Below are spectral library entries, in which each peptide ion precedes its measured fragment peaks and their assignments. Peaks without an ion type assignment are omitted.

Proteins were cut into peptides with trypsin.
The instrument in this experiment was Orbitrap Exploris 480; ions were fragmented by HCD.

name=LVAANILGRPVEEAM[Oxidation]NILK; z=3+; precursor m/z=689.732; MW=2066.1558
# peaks
moz: 129.103; y: 0.12; ann: y1-18
moz: 143.119; y: 0.10; ann: internal VA-28
moz: 147.114; y: 0.11; ann: y1
moz: 171.114; y: 0.05; ann: internal VA
moz: 185.166; y: 1.00; ann: a2
moz: 213.161; y: 0.59; ann: b2
moz: 257.126; y: 0.09; ann: internal AAN
moz: 260.198; y: 0.13; ann: y2
moz: 284.199; y: 0.23; ann: b3
moz: 326.174; y: 0.06; ann: internal PVE
moz: 370.213; y: 0.07; ann: internal AANI
moz: 452.257; y: 0.08; ann: b5-17
moz: 654.874; y: 0.06; ann: y12-64^2
moz: 655.374; y: 0.07; ann: y12-64^2 isotope
moz: 686.869; y: 0.20; ann: y12^2
moz: 711.413; y: 0.16; ann: y13-64^2
moz: 743.412; y: 0.40; ann: y13^2
moz: 743.913; y: 0.41; ann: y13^2 isotope
moz: 799.955; y: 0.13; ann: y14^2
moz: 800.453; y: 0.15; ann: y14^2 isotope
moz: 824.974; y: 0.11; ann: y15-64^2
moz: 856.979; y: 0.28; ann: y15^2
moz: 857.477; y: 0.32; ann: y15^2 isotope
moz: 892.500; y: 0.27; ann: y16^2
moz: 896.017; y: 0.47; ann: y17-64^2
moz: 928.016; y: 0.98; ann: y17^2
moz: 977.556; y: 0.10; ann: y18^2
moz: 1159.619; y: 0.06; ann: y10
ID confidence: almost certain, 99%

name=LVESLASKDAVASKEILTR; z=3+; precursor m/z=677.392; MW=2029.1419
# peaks
moz: 175.121; y: 0.15; ann: y1
moz: 185.166; y: 0.84; ann: a2
moz: 213.161; y: 0.47; ann: b2
moz: 502.339; y: 0.12; ann: y4
moz: 606.677; y: 0.19; ann: y17^3
moz: 631.383; y: 0.23; ann: y5
moz: 639.698; y: 0.18; ann: y18^3
moz: 709.413; y: 0.20; ann: y13^2
moz: 744.928; y: 0.48; ann: y14^2
moz: 801.472; y: 0.22; ann: y15^2
moz: 844.989; y: 0.39; ann: y16^2
moz: 846.516; y: 0.22; ann: y7
moz: 909.508; y: 1.00; ann: y17^2
moz: 917.547; y: 0.26; ann: y8
moz: 1016.615; y: 0.12; ann: y9
moz: 1087.656; y: 0.11; ann: y10
moz: 1202.694; y: 0.16; ann: y11
ID confidence: almost certain, 99%

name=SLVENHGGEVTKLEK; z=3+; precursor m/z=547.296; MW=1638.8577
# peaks
moz: 110.072; y: 0.05; ann: immonium H
moz: 129.103; y: 0.14; ann: y1-18
moz: 130.086; y: 0.04; ann: y1-17
moz: 147.113; y: 0.08; ann: y1
moz: 173.129; y: 1.00; ann: a2
moz: 201.125; y: 0.30; ann: b2
moz: 229.120; y: 0.03; ann: internal VE
moz: 243.135; y: 0.03; ann: internal LE
moz: 258.145; y: 0.04; ann: y2-18
moz: 276.157; y: 0.06; ann: y2
moz: 389.241; y: 0.05; ann: y3
moz: 480.592; y: 0.07; ann: y13^3
moz: 511.747; y: 0.03; ann: b10^2
moz: 549.301; y: 0.14; ann: y10^2
moz: 597.804; y: 0.04; ann: y11-17^2
moz: 606.327; y: 0.14; ann: y11^2
moz: 618.380; y: 0.05; ann: y5
moz: 661.842; y: 0.12; ann: y12-18^2
moz: 662.347; y: 0.14; ann: y12-18^2 isotope
moz: 670.847; y: 0.24; ann: y12^2
moz: 711.378; y: 0.07; ann: y13-18^2
moz: 711.870; y: 0.10; ann: y13-17^2
moz: 717.452; y: 0.03; ann: y6
moz: 720.382; y: 0.87; ann: y13^2
moz: 776.917; y: 0.04; ann: y14^2
moz: 903.517; y: 0.04; ann: y8
moz: 923.420; y: 0.04; ann: b9
moz: 960.543; y: 0.14; ann: y9
ID confidence: almost certain, 99%

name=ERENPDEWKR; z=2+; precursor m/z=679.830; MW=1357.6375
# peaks
moz: 175.120; y: 0.38; ann: y1
moz: 269.126; y: 0.08; ann: b2-17
moz: 303.216; y: 0.04; ann: y2
moz: 489.295; y: 0.08; ann: y3
moz: 529.237; y: 0.10; ann: b4
moz: 615.306; y: 0.38; ann: y9^2
moz: 618.337; y: 0.33; ann: y4
moz: 670.825; y: 1.00; ann: precursor-18^2
moz: 741.323; y: 0.34; ann: b6
moz: 830.420; y: 0.14; ann: y6
moz: 870.364; y: 0.11; ann: b7
moz: 944.447; y: 0.09; ann: y7
moz: 1056.457; y: 0.08; ann: b8
moz: 1073.513; y: 0.12; ann: y8
moz: 1166.505; y: 0.04; ann: b9-18
moz: 1184.529; y: 0.26; ann: b9
ID confidence: almost certain, 99%

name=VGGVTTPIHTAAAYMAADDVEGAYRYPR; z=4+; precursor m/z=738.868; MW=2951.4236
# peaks
moz: 110.072; y: 0.25; ann: immonium H
moz: 129.103; y: 0.90; ann: a2
moz: 136.077; y: 0.44; ann: immonium Y
moz: 157.099; y: 0.58; ann: b2
moz: 214.120; y: 0.94; ann: b3
moz: 285.194; y: 0.67; ann: a4
moz: 313.188; y: 0.15; ann: b4
moz: 441.740; y: 0.21; ann: y7^2
moz: 555.794; y: 0.50; ann: y9^2
moz: 613.306; y: 0.39; ann: y10^2
moz: 670.820; y: 0.20; ann: y11^2
moz: 671.319; y: 0.24; ann: y11^2 isotope
moz: 706.339; y: 0.57; ann: y12^2
moz: 741.857; y: 0.68; ann: y13^2
moz: 743.349; y: 0.81; ann: y20^3
moz: 807.379; y: 1.00; ann: y14^2
moz: 813.398; y: 0.79; ann: y22^3
moz: 847.076; y: 0.32; ann: y23^3
moz: 865.442; y: 0.19; ann: y7-17
moz: 880.757; y: 0.41; ann: y24^3
moz: 888.911; y: 0.43; ann: y15^2
moz: 889.418; y: 0.52; ann: y15^2 isotope
moz: 924.440; y: 0.26; ann: y16^2
moz: 924.936; y: 0.34; ann: y16^2 isotope
moz: 951.794; y: 0.58; ann: y27^3
moz: 959.954; y: 0.52; ann: y17^2
moz: 995.474; y: 0.56; ann: y18^2
moz: 1046.002; y: 0.97; ann: y19^2
moz: 1114.518; y: 0.52; ann: y20^2
ID confidence: almost certain, 99%